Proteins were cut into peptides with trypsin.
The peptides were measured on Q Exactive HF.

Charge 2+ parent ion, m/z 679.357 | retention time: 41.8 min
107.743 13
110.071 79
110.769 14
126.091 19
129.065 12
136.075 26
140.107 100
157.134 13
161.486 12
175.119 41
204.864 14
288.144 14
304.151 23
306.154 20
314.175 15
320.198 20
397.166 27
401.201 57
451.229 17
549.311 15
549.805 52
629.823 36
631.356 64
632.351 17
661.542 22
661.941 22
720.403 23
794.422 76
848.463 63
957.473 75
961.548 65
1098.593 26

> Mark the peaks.
175.119,y1
451.229,y3
720.403,y5
848.463,y6
961.548,y7
549.805,y8^2
629.823,y9^2
397.166,b3
549.311,int(HLQK[+42.0106])
110.071,imm. H
126.091,imm. K(ac)-NH3

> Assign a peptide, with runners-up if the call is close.
- VC[+57.0215]HLQK[+42.0106]VFER	high